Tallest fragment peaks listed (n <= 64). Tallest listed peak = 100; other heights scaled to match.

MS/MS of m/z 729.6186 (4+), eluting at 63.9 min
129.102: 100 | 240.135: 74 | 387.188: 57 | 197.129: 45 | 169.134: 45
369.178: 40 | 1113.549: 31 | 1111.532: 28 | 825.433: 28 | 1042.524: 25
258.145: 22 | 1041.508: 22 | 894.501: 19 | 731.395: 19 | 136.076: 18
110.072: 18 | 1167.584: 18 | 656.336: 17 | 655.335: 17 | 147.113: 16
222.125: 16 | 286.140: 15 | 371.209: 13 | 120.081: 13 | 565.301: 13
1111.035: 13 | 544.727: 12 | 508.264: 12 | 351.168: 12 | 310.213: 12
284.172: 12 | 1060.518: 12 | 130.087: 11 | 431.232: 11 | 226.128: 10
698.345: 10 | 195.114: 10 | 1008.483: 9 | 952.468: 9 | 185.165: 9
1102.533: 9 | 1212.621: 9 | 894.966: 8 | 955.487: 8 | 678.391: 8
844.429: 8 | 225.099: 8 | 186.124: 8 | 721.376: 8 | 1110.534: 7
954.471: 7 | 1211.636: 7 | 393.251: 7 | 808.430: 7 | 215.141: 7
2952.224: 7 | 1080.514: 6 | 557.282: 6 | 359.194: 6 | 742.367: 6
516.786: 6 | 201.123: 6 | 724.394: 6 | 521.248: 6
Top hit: EKEPVLTSEDYGKDLVASEGLFHSHK (prob. 0.90)
Calculated monoisotopic mass: 2914.4349 Da
Error: +3.6 ppm
Bond coverage: 12 of 25
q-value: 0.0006
Species: Homo sapiens
Order not shown by the fragments: E1-K2, P4-L6, T7-L15, V16-A17, G20-L21
Fragment assignments: 110.072: imm. H; 120.081: imm. F; 129.102: y1-H2O; 130.087: y1-NH3; 136.076: imm. Y; 147.113: y1; 169.134: PV-CO internal; 186.124: GK internal; 197.129: PV internal; 215.141: LT internal; 225.099: HS internal; 240.135: b2-H2O; 258.145: b2; 284.172: y2; 310.213: PVL internal; 359.194: a3; 369.178: b3-H2O; 371.209: y3; 387.188: b3; 508.264: y4; 565.301: b5-H2O; 655.335: y5; 678.391: b6-H2O; 825.433: y7; 954.471: y8; 1041.508: y9; 1110.534: y20²⁺; 1111.035: y20²⁺ iso1; 1111.532: b10-NH3; 1211.636: y11

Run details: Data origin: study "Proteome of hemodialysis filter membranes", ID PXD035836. Material from Homo sapiens was analysed. Proteins were proteolysed with trypsin. Frag. method: HCD.